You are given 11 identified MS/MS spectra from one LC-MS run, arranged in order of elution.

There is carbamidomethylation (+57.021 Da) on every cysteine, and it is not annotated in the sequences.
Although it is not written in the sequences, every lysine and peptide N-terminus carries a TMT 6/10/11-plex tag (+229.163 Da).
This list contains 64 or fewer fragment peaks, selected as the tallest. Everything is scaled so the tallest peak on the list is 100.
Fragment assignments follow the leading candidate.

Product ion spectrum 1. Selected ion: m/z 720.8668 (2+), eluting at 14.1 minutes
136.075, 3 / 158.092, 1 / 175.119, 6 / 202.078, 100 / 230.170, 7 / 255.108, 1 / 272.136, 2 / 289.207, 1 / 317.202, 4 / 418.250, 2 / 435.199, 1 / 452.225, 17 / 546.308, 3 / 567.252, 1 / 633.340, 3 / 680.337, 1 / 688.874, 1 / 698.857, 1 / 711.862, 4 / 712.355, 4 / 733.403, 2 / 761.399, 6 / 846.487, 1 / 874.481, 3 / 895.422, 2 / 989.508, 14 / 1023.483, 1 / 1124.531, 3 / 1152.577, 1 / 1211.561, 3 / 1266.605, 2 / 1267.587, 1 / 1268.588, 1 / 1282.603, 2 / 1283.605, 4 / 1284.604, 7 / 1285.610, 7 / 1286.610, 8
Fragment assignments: 175.119: y1, 452.225: y3, 567.252: y4, 680.337: y5, 895.422: y7, 1023.483: y8, 1124.531: y9, 317.202: b1, 418.250: b2, 546.308: b3, 633.340: b4, 761.399: b5, 874.481: b6, 989.508: b7, 1152.577: b8, 1266.605: b9, 158.092: y1-NH3, 272.136: y2-NH3, 435.199: y3-NH3, 289.207: a1, 733.403: a5, 846.487: a6, 711.862: precursor-H2O++, 712.355: precursor-NH3++, 136.075: immonium Y, 230.170: cleaved tag
Potential peptides: {"STQSQIDYNR": "99%"}
Share of listed intensity explained: 41%; Order not shown by the fragments: none

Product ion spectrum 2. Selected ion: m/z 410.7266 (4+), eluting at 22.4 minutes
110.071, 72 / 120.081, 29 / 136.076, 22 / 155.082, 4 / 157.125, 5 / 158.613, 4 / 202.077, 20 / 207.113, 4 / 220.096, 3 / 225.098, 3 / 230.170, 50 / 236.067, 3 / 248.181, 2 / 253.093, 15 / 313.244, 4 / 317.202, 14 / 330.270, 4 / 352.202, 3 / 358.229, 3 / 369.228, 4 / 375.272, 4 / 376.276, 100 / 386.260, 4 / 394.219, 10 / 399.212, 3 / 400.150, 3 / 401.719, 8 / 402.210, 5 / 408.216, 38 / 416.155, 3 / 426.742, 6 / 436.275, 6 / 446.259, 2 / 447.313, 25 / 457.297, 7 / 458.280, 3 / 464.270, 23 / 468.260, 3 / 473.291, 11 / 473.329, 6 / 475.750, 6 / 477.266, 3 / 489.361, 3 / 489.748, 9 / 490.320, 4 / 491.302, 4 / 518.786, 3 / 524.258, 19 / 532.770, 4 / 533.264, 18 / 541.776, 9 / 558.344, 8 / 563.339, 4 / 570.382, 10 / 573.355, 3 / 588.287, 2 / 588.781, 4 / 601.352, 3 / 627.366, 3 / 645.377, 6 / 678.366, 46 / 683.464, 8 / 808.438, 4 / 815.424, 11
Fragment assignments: 376.276: y1, 447.313: y2, 317.202: b1, 464.270: b2, 563.339: b3, 678.366: b4, 815.424: b5, 408.216: b5++, 489.748: b6++, 533.264: b7++, 558.344: y3-NH3, 645.377: y4-NH3, 808.438: y5-NH3, 446.259: b2-H2O, 399.212: b5-H2O++, 524.258: b7-H2O++, 588.287: b8-H2O++, 588.781: b8-NH3++, 436.275: a2, 225.098: int. DH-CO, 253.093: int. DH, 416.155: int. DHY, 110.071: immonium H, 120.081: immonium F, 136.076: immonium Y, 230.170: cleaved tag
Potential peptides: {"SFVDHYSQAK": "99%"}
Share of listed intensity explained: 73%; Order not shown by the fragments: none

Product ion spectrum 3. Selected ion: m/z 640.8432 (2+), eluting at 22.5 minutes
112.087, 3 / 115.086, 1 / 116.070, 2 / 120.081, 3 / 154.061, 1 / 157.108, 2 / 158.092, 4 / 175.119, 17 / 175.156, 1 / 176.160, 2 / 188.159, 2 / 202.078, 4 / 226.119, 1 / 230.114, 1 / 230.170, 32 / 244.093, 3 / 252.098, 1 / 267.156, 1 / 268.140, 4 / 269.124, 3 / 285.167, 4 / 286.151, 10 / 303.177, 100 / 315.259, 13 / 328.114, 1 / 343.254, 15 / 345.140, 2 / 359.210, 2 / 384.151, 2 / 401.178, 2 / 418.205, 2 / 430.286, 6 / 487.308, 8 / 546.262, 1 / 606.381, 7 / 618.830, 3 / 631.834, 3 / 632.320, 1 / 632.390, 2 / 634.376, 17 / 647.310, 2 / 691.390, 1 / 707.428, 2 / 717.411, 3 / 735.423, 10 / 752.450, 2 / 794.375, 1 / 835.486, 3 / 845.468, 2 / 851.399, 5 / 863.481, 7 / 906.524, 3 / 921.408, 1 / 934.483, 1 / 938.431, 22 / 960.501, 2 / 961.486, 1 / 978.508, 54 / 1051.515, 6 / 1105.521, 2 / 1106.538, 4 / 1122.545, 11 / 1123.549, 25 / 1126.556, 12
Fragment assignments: 175.119: y1, 303.177: y2, 418.205: y3, 546.262: y4, 647.310: y5, 794.375: y6, 851.399: y7, 938.431: y8, 343.254: b1, 430.286: b2, 487.308: b3, 634.376: b4, 735.423: b5, 863.481: b6, 978.508: b7, 157.108: y1-H2O, 158.092: y1-NH3, 285.167: y2-H2O, 286.151: y2-NH3, 401.178: y3-NH3, 921.408: y8-NH3, 717.411: b5-H2O, 845.468: b6-H2O, 960.501: b7-H2O, 961.486: b7-NH3, 315.259: a1, 606.381: a4, 707.428: a5, 835.486: a6, 631.834: precursor-H2O++, 230.114: int. TQ, 244.093: int. QD, 345.140: int. TQD, 112.087: immonium R-NH3, 120.081: immonium F, 230.170: cleaved tag
Potential peptides: {"ISGFTQDQR": "99%"}
Share of listed intensity explained: 78%; Order not shown by the fragments: none

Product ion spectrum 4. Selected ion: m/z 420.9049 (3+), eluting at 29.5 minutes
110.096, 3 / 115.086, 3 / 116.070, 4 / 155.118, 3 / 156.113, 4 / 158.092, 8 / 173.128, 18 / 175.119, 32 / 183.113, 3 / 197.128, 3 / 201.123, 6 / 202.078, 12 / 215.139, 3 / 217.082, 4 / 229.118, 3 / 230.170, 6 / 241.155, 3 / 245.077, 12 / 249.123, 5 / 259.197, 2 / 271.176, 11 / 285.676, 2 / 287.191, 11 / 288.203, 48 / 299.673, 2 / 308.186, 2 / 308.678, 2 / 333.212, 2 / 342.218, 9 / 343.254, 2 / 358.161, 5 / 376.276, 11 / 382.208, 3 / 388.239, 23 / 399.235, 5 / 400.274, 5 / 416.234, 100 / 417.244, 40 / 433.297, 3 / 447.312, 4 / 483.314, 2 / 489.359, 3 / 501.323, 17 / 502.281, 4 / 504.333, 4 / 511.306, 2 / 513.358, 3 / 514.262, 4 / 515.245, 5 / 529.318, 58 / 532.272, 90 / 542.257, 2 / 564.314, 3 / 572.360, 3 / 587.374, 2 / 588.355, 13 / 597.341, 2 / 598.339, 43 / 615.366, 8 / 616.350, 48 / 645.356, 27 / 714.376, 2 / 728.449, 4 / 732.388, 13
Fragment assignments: 175.119: y1, 288.203: y2, 417.244: y3, 532.272: y4, 645.356: y5, 732.388: y6, 287.191: b1, 416.234: b2, 529.318: b3, 616.350: b4, 158.092: y1-NH3, 271.176: y2-NH3, 399.235: y3-H2O, 514.262: y4-H2O, 515.245: y4-NH3, 714.376: y6-H2O, 511.306: b3-H2O, 598.339: b4-H2O, 259.197: a1, 388.239: a2, 501.323: a3, 588.355: a4, 173.128: int. LS-CO, 183.113: int. LS-H2O, 201.123: int. LS, 217.082: int. DE-CO, 229.118: int. LD, 245.077: int. DE, 358.161: int. LDE, 230.170: cleaved tag
Potential peptides: {"GELSLDEIR": "99%"}
Share of listed intensity explained: 84%; Order not shown by the fragments: none

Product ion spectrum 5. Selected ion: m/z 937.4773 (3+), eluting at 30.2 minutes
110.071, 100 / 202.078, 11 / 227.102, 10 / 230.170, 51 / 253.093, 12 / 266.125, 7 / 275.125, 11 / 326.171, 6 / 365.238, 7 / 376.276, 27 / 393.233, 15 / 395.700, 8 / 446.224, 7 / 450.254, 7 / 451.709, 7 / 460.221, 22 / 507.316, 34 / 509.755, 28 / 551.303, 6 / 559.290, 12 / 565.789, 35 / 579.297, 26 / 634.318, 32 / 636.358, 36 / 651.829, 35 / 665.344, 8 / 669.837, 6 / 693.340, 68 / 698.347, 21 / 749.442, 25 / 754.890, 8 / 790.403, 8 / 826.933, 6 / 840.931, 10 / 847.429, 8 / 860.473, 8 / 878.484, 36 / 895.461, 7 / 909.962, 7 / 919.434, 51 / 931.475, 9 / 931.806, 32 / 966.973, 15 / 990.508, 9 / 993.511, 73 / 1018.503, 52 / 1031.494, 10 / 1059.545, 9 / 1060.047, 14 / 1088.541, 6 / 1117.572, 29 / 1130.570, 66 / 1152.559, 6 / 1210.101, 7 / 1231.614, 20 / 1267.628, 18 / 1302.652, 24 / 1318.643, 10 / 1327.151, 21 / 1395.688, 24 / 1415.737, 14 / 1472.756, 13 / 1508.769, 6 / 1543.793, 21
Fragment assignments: 376.276: y1, 507.316: y2, 636.358: y3, 749.442: y4, 878.484: y5, 993.511: y6, 1130.570: y7, 565.789: y7++, 1267.628: y8, 634.318: y8++, 669.837: y9++, 1395.688: y10, 698.347: y10++, 1508.769: y11, 754.890: y11++, 847.429: y13++, 1059.545: y17++, 393.233: b1, 450.254: b2, 579.297: b3, 693.340: b4, 919.434: b6, 1018.503: b7, 1117.572: b8, 1231.614: b9, 1302.652: b10, 1415.737: b11, 1472.756: b12, 1543.793: b13, 840.931: b14++, 966.973: b16++, 1031.494: b17++, 1152.559: b19++, 860.473: y5-H2O, 365.238: a1, 551.303: a3, 665.344: a4, 990.508: a7, 931.475: precursor-H2O+++, 931.806: precursor-NH3+++, 227.102: int. PE, 253.093: int. HD, 266.125: int. GAH, 275.125: int. HH, 326.171: int. PEV, 110.071: immonium H, 230.170: cleaved tag, 1060.047: y17++ isotope
Potential peptides: {"YGENPEVVNAIGAHHDEIEMK": "99%"}
Share of listed intensity explained: 85%; Order not shown by the fragments: P5-E6

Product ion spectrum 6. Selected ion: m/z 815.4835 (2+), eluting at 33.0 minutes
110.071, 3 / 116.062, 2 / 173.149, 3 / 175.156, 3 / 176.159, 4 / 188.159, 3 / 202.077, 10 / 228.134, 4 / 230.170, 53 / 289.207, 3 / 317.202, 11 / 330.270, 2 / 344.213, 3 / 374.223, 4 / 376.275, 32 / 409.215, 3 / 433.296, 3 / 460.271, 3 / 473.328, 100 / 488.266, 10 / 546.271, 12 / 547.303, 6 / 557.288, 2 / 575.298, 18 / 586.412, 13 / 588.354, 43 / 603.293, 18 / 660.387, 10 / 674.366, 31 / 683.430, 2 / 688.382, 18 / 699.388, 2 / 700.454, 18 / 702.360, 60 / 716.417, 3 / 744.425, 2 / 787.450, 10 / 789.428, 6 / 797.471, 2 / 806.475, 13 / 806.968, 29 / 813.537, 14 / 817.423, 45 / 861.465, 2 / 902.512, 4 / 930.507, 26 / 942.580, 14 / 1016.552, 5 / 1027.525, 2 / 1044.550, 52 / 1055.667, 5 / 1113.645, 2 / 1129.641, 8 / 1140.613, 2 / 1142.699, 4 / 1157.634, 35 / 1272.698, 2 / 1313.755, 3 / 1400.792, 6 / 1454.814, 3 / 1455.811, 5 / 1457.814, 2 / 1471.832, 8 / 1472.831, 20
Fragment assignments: 376.275: y1, 473.328: y2, 586.412: y3, 700.454: y4, 813.537: y5, 942.580: y6, 1055.667: y7, 1142.699: y8, 1313.755: y10, 317.202: b1, 374.223: b2, 488.266: b3, 575.298: b4, 688.382: b5, 817.423: b6, 930.507: b7, 1044.550: b8, 1157.634: b9, 683.430: y4-NH3, 557.288: b4-H2O, 1027.525: b8-NH3, 1140.613: b9-NH3, 289.207: a1, 460.271: a3, 547.303: a4, 660.387: a5, 789.428: a6, 902.512: a7, 1016.552: a8, 1129.641: a9, 806.475: precursor-H2O++, 806.968: precursor-NH3++, 228.134: int. IN, 230.170: cleaved tag
Potential peptides: {"SGNSIEINLPK": "99%"}
Share of listed intensity explained: 68%; Order not shown by the fragments: none

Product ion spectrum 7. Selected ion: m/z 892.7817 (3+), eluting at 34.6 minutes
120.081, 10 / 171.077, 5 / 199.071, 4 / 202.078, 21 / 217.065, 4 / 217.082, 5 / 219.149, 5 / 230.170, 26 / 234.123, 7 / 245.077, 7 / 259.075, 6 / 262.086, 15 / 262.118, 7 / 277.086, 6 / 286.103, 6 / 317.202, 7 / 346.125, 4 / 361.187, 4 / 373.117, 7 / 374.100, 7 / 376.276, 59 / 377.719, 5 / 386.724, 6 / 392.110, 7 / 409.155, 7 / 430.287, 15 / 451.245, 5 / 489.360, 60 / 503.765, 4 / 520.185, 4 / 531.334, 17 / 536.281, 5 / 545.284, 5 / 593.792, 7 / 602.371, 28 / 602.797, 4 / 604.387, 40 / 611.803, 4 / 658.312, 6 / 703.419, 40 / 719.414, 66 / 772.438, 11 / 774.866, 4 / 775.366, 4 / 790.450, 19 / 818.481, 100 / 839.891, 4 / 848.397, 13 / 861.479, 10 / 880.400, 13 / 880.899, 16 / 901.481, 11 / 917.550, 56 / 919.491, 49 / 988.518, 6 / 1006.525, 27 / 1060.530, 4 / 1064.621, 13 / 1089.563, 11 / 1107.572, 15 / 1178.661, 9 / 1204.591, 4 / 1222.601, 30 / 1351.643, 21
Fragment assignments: 376.276: y1, 489.360: y2, 604.387: y3, 719.414: y4, 818.481: y5, 917.550: y6, 1064.621: y7, 1178.661: y8, 317.202: b1, 430.287: b2, 531.334: b3, 602.371: b4, 703.419: b5, 790.450: b6, 919.491: b7, 1006.525: b8, 1107.572: b9, 1222.601: b10, 1351.643: b11, 772.438: b6-H2O, 901.481: b7-H2O, 988.518: b8-H2O, 1089.563: b9-H2O, 1204.591: b10-H2O, 199.071: int. SE-H2O, 217.082: int. SE, 234.123: int. NF-CO, 245.077: int. DE, 259.075: int. EM(ox)-H2O, 262.086: int. M(ox)N, 262.118: int. NF, 277.086: int. EM(ox), 346.125: int. TDE, 361.187: int. NFV, 374.100: int. DEM(ox)-H2O, 392.110: int. DEM(ox), 409.155: int. M(ox)NF, 120.081: immonium F, 230.170: cleaved tag
Potential peptides: {"SITATSESTDEM(ox)NFVVDDIK": "99%"}
Share of listed intensity explained: 83%; Order not shown by the fragments: none

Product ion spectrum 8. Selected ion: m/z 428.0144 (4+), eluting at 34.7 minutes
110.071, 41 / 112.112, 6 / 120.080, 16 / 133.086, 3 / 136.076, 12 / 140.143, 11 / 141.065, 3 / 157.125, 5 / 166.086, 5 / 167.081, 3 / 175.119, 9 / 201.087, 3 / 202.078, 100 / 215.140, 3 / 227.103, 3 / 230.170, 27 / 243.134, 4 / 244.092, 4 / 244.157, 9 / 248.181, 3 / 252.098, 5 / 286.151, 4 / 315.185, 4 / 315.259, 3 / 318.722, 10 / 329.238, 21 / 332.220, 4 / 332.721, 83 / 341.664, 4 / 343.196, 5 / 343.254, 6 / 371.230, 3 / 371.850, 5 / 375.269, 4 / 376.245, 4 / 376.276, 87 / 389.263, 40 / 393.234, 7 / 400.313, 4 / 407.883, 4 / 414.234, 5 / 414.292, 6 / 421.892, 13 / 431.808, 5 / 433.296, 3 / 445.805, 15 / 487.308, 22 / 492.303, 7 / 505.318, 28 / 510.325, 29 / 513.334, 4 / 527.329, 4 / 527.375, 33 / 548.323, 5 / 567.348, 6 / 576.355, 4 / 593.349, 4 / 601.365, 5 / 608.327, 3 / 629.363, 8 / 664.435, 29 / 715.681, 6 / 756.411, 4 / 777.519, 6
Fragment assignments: 376.276: y1, 505.318: y2, 576.355: y3, 343.254: b1, 414.292: b2, 527.375: b3, 664.435: b4, 332.721: b4++, 777.519: b5, 389.263: b5++, 445.805: b6++, 510.325: b7++, 567.348: b8++, 487.308: y2-H2O, 244.157: y2-H2O++, 315.259: a1, 201.087: int. AE, 215.140: int. IE-CO, 243.134: int. IE, 244.092: int. EN, 110.071: immonium H, 230.170: cleaved tag
Potential peptides: {"IALHIIENAEK": "99%"}
Share of listed intensity explained: 59%; Order not shown by the fragments: none

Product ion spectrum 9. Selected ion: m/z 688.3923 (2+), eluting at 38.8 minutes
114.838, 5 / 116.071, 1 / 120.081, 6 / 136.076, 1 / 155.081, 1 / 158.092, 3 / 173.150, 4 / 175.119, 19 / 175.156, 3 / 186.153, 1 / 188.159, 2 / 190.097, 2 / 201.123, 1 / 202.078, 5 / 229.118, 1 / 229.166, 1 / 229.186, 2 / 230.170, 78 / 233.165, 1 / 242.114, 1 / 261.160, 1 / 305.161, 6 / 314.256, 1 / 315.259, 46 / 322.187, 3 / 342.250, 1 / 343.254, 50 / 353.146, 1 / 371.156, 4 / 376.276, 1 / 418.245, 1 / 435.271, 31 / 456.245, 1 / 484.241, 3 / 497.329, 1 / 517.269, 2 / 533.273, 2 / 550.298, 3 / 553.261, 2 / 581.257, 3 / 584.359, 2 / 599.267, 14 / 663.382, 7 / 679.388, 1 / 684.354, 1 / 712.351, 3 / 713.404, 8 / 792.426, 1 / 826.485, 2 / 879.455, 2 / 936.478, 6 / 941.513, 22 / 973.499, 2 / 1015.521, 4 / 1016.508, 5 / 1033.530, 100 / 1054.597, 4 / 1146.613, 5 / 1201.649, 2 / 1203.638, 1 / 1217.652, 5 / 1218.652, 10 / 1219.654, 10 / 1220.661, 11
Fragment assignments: 175.119: y1, 322.187: y2, 435.271: y3, 550.298: y4, 663.382: y5, 792.426: y6, 879.455: y7, 936.478: y8, 1033.530: y9, 517.269: y9++, 343.254: b1, 497.329: b3, 584.359: b4, 713.404: b5, 826.485: b6, 941.513: b7, 1054.597: b8, 158.092: y1-NH3, 305.161: y2-NH3, 418.245: y3-NH3, 533.273: y4-NH3, 1015.521: y9-H2O, 1016.508: y9-NH3, 315.259: a1, 679.388: precursor-H2O++, 155.081: int. PG, 201.123: int. LD-CO, 229.118: int. LD, 233.165: int. IF-CO, 242.114: int. PGS, 261.160: int. IF, 371.156: int. PGSE, 484.241: int. PGSEL, 599.267: int. PGSELD, 120.081: immonium F, 230.170: cleaved tag
Potential peptides: {"IPGSELDIFR": "99%"}
Share of listed intensity explained: 83%; Order not shown by the fragments: none

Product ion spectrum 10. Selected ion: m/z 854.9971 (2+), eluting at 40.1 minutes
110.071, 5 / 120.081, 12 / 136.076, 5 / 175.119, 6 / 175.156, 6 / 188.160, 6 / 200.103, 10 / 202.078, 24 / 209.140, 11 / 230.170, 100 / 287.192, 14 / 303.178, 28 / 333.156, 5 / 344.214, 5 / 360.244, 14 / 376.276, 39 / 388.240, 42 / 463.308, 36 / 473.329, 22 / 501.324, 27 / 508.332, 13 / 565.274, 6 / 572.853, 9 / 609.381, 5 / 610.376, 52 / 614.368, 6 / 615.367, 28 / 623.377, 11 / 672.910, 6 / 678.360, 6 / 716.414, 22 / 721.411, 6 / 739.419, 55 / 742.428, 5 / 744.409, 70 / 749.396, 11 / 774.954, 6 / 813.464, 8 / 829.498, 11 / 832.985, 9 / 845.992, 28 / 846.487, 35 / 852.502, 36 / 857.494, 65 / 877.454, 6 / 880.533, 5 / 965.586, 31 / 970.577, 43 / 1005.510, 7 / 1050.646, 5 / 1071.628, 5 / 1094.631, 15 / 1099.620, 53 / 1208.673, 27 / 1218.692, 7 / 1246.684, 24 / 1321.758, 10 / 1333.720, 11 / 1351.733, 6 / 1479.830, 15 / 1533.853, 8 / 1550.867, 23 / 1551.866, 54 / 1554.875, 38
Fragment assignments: 376.276: y1, 463.308: y2, 610.376: y3, 739.419: y4, 852.502: y5, 965.586: y6, 1094.631: y7, 1208.673: y8, 1321.758: y9, 287.192: b1, 388.240: b2, 501.324: b3, 615.367: b4, 744.409: b5, 857.494: b6, 970.577: b7, 1099.620: b8, 1246.684: b9, 1333.720: b10, 721.411: y4-H2O, 360.244: a2, 473.329: a3, 716.414: a5, 829.498: a6, 1071.628: a8, 1218.692: a9, 845.992: precursor-H2O++, 846.487: precursor-NH3++, 120.081: immonium F, 230.170: cleaved tag
Potential peptides: {"GTINELIEFSK": "99%"}
Share of listed intensity explained: 71%; Order not shown by the fragments: none

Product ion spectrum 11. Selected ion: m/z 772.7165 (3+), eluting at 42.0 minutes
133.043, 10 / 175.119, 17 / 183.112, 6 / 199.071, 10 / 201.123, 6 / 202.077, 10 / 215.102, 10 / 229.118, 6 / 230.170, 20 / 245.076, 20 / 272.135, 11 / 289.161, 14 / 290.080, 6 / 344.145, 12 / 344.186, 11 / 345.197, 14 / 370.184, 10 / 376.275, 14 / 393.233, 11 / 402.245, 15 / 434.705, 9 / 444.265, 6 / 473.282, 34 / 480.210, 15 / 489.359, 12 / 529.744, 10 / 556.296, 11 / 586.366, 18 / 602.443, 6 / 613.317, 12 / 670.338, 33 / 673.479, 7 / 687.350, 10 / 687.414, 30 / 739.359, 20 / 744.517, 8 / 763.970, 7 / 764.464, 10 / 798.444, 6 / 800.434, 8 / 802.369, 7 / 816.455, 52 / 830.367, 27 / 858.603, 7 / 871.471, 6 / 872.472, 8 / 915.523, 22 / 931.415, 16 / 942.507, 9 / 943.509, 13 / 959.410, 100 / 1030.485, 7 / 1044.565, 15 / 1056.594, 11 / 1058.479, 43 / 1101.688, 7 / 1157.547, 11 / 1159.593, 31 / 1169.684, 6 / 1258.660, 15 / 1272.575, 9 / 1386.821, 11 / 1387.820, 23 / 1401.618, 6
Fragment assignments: 175.119: y1, 289.161: y2, 402.245: y3, 473.282: y4, 586.366: y5, 687.414: y6, 816.455: y7, 915.523: y8, 1044.565: y9, 1159.593: y10, 1258.660: y11, 393.233: b1, 556.296: b2, 613.317: b3, 670.338: b4, 830.367: b5, 959.410: b6, 1058.479: b7, 1157.547: b8, 1272.575: b9, 1401.618: b10, 272.135: y2-NH3, 798.444: y7-H2O, 802.369: a5, 931.415: a6, 1030.485: a7, 201.123: int. EV-CO, 215.102: int. VD, 229.118: int. EV, 245.076: int. DE, 290.080: int. CE, 344.145: int. VDE, 133.043: immonium C(cam), 230.170: cleaved tag
Potential peptides: {"YYGGCEVVDEVETLAINR": "99%"}
Share of listed intensity explained: 69%; Order not shown by the fragments: none
Likely co-fragmented peptide: DVNELAAILK, charge 2, m/z 772.47; its peaks: 376.275: y1, 444.265: b2, 489.359: y2, 602.443: y3, 673.479: y4, 687.350: b4, 744.517: y5, 800.434: b5, 871.471: b6, 942.507: b7

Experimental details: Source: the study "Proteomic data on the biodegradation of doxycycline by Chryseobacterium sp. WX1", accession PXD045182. Organism: Chryseobacterium sp. P567. Sample details: strain: WX1; material: cells; time: 24 h; medium: doxycycline degradation medium. Digest: trypsin. Mass spectrometer Orbitrap Exploris 480, fragmentation HCD.